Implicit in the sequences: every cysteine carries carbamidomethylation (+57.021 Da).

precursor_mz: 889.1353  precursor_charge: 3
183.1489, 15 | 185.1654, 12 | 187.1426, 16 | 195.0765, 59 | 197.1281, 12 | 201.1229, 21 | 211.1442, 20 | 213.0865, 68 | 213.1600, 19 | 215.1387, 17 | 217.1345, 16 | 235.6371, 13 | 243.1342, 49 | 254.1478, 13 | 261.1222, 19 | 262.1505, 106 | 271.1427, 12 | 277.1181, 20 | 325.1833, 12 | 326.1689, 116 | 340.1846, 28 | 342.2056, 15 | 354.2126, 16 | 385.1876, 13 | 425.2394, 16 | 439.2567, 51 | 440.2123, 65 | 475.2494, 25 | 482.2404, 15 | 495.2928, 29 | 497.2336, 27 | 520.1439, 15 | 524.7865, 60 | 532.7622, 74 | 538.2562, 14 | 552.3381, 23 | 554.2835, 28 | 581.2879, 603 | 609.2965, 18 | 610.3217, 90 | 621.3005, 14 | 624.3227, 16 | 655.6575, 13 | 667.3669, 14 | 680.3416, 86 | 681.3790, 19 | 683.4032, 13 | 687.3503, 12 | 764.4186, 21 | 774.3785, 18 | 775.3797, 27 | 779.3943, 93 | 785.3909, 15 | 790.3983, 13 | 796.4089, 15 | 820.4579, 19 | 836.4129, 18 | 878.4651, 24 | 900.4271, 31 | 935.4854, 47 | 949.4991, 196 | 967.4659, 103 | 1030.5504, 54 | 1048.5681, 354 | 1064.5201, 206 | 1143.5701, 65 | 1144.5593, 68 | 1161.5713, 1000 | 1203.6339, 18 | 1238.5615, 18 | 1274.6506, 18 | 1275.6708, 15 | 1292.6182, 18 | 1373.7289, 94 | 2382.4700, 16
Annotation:
mz,ion
262.1505,y2 +SR
538.2562,y4 +FE
609.2965,y5 +A
680.3416,y6 +A
779.3943,y7 +V
967.4659,y9 +GM
1064.5201,y10 +P
532.7622,y10++
1161.5713,y11 +P
581.2879,y11++
1274.6506,y12 +L
325.1833,b4
495.2928,b6 +GL
610.3217,b7 +D
820.4579,b9 +PL
949.4991,b10 +E
1048.5681,b11 +V
261.1222,y4-NH3++
1143.5701,y11-H2O
1144.5593,y11-NH3
1030.5504,b11-H2O
1373.7289,b14-H2O
183.1489,int PL-CO
185.1654,int VI-CO
187.1426,int TL-CO
197.1281,int TL-H2O
211.1442,int PL
213.0865,int DP
213.1600,int VI
215.1387,int TL
243.1342,int LE
277.1181,int FE
326.1689,int LDP
340.1846,int PLE
385.1876,int PGMV
439.2567,int LDPL
440.2123,int PGGLD
482.2404,int PPGMV
552.3381,int PLEVI
681.3790,int PLEVIE
Suggested sequence: LGPGGLDPLEVIETLPPGMVAAFESR, probability 99%
Modified residues: none; Precursor mass error: +0.3 ppm; Cleavages seen: 15 of 25; Residues whose order the peaks leave open: L1-G4, G5-L6, P8-L9, I12-T14, G18-M19, F23-E24, S25-R26

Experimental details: Sample species: Phaeodactylum tricornutum. Recorded for this sample: material: cells. The peptides come from proteins digested with trypsin. For these measurements the instrument was Q Exactive Plus.